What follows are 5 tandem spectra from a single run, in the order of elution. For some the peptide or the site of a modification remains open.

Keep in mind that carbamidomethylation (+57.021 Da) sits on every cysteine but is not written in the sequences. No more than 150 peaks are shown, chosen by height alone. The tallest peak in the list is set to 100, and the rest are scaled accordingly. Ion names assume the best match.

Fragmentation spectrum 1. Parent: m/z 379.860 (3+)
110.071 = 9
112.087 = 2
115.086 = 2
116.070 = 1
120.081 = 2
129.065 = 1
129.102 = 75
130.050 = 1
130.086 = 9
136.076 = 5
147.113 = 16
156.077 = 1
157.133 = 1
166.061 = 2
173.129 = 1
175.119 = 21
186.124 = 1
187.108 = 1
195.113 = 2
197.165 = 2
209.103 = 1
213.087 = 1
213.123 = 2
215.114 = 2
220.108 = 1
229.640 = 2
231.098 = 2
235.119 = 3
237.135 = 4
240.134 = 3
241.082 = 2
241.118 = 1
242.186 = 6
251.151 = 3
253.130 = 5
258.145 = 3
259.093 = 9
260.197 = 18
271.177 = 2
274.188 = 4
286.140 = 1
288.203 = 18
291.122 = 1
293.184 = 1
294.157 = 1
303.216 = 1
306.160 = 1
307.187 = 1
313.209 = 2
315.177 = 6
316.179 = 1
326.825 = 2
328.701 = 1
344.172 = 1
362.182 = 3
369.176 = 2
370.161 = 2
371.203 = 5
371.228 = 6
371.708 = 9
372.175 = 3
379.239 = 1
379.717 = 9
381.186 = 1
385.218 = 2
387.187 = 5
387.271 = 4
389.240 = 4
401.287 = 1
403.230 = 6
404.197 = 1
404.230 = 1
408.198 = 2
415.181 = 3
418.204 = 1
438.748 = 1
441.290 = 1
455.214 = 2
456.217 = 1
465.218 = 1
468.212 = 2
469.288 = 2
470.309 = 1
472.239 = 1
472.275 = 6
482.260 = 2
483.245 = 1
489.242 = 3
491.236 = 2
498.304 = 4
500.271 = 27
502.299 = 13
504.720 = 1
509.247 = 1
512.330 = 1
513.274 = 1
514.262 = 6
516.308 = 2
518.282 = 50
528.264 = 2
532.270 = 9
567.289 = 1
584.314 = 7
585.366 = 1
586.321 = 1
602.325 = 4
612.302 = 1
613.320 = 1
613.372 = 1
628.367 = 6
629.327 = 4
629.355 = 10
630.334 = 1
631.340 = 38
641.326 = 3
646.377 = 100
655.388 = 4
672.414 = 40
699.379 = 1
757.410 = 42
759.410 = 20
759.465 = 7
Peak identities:
175.119 y1 +R
274.188 y2 +V
403.230 y3 +E
532.270 y4 +E
629.327 y5 +P
237.135 b2 +VH
294.157 b3 +G
408.198 b4 +N
509.247 b5 +T
385.218 y3-H2O
514.262 y4-H2O
612.302 y5-NH3
306.160 y5-H2O^2+
491.236 b5-H2O
110.071 imm H
112.087 imm R-NH3
404.230 y3 isotope
630.334 y5 isotope
Peptide call: VHGNTPEEVR (90%)
Bond coverage: 8 of 9 | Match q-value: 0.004

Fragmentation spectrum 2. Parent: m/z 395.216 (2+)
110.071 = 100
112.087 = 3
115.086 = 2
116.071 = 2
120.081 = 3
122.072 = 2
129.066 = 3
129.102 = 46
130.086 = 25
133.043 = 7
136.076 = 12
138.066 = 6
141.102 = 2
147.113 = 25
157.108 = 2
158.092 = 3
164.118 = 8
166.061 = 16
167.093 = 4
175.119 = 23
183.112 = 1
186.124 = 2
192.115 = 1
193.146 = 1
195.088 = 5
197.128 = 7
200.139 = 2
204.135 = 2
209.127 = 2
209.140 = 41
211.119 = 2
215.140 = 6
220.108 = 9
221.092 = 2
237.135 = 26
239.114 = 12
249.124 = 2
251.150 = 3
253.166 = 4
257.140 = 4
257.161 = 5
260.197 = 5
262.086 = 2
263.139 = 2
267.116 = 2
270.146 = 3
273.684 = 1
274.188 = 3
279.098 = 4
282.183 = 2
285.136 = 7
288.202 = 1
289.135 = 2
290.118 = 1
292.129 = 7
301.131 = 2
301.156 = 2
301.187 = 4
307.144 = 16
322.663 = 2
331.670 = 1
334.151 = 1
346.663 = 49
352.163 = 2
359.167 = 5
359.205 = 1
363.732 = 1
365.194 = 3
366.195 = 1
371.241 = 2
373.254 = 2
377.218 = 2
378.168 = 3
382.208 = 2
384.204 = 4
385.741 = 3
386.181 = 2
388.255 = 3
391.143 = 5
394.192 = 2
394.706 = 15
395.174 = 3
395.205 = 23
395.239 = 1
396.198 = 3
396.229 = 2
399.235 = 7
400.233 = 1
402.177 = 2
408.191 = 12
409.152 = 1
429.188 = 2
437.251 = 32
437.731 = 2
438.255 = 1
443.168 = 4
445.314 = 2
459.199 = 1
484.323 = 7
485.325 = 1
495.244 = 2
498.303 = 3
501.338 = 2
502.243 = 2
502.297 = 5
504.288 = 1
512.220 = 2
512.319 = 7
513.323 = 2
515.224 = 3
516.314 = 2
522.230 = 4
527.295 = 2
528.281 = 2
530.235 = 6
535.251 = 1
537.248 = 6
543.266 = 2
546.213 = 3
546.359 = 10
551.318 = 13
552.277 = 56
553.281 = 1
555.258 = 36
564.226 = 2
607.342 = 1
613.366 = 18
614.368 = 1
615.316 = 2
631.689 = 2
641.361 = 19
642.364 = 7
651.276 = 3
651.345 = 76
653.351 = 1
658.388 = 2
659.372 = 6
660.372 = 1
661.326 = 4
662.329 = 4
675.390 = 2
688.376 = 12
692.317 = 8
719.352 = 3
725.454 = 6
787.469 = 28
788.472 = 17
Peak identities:
147.113 y1 +K
260.197 y2 +L
388.255 y4 +GA
551.318 y5 +Y
688.376 y6 +H
239.114 b2 +TH
402.177 b3 +Y
459.199 b4 +G
530.235 b5 +A
129.102 y1-H2O
130.086 y1-NH3
512.220 b5-H2O
211.119 a2
502.243 a5
292.129 int YGA
429.188 int HYGA
110.071 imm H
136.076 imm Y
Peptide call: THYGALK (45%)

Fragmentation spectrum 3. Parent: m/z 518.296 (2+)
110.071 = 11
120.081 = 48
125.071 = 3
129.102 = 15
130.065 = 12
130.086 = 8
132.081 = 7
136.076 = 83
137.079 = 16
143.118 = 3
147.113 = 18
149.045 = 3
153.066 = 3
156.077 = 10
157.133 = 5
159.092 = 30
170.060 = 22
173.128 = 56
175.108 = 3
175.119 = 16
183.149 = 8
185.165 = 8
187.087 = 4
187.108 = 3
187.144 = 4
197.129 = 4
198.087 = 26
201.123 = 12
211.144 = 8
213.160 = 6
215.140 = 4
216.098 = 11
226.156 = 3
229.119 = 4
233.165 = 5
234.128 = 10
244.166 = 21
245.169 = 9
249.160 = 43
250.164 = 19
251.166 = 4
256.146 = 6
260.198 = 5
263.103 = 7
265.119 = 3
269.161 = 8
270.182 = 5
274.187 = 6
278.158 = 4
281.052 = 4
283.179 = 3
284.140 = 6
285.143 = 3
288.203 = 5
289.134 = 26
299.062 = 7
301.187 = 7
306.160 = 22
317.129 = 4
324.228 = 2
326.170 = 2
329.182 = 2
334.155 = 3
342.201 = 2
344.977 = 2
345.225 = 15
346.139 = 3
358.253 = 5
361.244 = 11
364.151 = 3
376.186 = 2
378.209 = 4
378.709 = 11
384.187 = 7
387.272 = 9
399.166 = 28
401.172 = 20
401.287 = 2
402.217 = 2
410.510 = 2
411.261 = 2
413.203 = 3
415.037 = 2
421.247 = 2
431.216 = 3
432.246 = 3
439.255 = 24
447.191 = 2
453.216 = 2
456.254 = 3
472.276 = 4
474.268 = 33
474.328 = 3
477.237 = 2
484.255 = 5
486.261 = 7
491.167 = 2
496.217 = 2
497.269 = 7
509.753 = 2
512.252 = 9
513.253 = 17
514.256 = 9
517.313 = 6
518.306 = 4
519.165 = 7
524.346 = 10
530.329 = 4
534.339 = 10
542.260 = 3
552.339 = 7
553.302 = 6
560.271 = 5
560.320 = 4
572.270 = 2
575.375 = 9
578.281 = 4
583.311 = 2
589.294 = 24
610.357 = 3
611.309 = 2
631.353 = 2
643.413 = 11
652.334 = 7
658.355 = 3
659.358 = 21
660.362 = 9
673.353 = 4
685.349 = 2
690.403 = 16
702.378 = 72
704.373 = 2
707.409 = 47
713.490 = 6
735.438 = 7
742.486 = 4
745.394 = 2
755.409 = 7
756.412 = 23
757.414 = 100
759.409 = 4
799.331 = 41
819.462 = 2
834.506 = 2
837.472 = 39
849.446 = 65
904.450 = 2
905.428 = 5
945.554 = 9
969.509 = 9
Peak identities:
156.077 y1 +H
269.161 y2 +L
384.187 y3 +D
497.269 y4 +I
610.357 y5 +L
707.409 y6 +P
216.098 b3 +GSA
329.182 b4 +I
198.087 b3-H2O
301.187 a4
110.071 imm H
Peptide call: GSAIPLIDLH (70%)

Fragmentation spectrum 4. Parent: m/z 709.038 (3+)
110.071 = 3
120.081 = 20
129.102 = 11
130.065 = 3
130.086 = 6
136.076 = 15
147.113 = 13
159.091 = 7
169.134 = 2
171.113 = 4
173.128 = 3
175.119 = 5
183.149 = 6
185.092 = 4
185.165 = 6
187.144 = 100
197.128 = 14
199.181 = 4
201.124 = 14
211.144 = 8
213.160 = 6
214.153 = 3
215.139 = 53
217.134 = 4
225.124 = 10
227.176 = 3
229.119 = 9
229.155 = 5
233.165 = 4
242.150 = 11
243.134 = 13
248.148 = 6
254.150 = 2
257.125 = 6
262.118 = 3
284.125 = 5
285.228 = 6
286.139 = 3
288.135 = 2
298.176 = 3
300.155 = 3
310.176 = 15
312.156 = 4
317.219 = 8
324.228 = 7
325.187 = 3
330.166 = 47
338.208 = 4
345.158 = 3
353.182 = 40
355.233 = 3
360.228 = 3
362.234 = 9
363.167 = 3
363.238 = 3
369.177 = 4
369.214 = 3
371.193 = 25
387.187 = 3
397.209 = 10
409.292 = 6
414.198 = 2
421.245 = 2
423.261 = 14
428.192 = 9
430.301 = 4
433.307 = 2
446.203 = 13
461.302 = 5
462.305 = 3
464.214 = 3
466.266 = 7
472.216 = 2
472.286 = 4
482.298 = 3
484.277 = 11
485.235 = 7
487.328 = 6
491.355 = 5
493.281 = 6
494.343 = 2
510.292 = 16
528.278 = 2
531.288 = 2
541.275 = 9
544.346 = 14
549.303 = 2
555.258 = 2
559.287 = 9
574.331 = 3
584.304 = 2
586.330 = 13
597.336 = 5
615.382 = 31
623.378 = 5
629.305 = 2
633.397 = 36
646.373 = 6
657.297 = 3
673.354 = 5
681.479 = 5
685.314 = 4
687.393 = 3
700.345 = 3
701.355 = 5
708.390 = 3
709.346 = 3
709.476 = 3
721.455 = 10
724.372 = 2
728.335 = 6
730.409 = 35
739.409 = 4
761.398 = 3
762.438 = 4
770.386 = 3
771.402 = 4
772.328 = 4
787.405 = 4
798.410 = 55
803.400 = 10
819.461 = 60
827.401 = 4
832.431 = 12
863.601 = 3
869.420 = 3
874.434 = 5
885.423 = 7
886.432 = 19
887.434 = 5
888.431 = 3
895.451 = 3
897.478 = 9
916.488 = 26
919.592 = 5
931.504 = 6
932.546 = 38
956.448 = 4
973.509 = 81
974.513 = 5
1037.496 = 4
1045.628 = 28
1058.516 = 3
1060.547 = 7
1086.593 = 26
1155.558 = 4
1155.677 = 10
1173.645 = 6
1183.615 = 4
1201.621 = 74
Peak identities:
175.119 y1 +R
472.286 y4 +PLS
586.330 y5 +N
701.355 y6 +D
798.410 y7 +P
897.478 y8 +V
213.160 b2 +VI
787.405 b7
1058.516 b10 +VGD
185.165 a2
Peptide call: VIMVTNEVGDGIVPDNPLSR (85%)
Bond coverage: 9 of 19 | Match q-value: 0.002

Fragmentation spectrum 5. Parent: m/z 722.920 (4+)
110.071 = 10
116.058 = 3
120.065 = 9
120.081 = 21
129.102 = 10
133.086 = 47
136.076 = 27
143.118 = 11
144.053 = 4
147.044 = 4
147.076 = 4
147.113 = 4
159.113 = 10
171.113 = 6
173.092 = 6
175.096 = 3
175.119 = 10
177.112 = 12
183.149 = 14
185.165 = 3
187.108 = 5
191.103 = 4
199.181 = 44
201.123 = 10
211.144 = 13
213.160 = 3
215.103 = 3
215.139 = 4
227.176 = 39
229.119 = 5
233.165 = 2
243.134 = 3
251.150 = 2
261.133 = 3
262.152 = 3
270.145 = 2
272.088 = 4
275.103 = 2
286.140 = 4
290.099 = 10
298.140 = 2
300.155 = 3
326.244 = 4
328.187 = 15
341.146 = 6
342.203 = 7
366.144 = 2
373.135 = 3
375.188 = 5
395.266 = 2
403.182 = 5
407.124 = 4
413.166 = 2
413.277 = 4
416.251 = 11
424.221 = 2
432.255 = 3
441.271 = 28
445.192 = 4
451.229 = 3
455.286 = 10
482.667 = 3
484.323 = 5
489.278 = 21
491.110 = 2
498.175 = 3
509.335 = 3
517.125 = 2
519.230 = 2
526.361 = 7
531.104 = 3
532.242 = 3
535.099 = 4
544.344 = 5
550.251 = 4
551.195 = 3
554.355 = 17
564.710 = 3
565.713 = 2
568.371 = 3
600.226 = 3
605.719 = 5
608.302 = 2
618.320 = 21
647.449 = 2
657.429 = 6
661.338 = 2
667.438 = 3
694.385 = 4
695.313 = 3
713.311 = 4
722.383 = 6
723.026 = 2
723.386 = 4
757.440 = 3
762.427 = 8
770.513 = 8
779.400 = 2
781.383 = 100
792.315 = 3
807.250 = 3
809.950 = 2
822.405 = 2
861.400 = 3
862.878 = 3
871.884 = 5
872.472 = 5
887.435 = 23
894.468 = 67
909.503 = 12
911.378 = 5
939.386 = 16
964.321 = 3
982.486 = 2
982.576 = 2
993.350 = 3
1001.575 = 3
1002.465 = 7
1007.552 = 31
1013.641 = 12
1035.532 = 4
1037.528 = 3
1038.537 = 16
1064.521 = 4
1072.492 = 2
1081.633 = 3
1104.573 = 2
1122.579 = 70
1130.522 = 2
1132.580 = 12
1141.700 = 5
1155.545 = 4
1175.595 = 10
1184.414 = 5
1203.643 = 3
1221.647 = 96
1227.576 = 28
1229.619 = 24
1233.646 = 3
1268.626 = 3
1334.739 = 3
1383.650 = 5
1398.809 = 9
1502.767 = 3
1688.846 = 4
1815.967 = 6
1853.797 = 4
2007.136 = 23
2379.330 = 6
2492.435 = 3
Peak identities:
147.113 y1 +K
416.251 y4 +PAT
544.344 y5 +K
657.429 y6 +L
770.513 y7 +L
1013.641 y10 +GSV
1141.700 y12 +GA
2007.136 y20
2379.330 y24
2492.435 y25 +I
187.108 b2 +SV
129.102 y1-H2O
159.113 a2
110.071 imm H
136.076 imm Y
Peptide call: SVPLIGTTIPHAILGNYGAGSVLLKPATK (90%)
Bond coverage: 11 of 28 | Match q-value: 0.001

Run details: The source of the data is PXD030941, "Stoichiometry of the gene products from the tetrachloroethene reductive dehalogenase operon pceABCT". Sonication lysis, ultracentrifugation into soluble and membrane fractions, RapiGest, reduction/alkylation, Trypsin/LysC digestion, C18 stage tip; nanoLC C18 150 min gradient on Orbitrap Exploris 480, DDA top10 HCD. Protease: trypsin. The mass spectrometer was Orbitrap Exploris 480.